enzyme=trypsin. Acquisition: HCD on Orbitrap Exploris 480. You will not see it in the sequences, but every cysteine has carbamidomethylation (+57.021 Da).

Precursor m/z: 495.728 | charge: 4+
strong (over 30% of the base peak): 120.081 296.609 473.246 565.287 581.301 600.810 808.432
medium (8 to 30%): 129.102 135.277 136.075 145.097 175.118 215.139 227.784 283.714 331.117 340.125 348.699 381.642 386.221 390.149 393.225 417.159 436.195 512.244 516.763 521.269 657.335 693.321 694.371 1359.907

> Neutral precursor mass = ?
(m/z − 1.00728) × 4 = 1978.883 Da.

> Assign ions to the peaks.
m/z 175.118: y1
m/z 393.225: y3
m/z 581.301: y5
m/z 808.432: y7
m/z 473.246: y8++
m/z 516.763: y9++
m/z 565.287: y10++
m/z 600.810: y11++
m/z 390.149: b3
m/z 296.609: b5++
m/z 340.125: b6++
m/z 331.117: b6-H2O++
m/z 381.642: b7-H2O++
m/z 417.159: b8-H2O++
m/z 436.195: internal PSHN
m/z 120.081: imm F

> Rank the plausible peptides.
DHHSDSTAPSHNLSTAFR - secure, 99%

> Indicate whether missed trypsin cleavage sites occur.
Missed cleavages: none.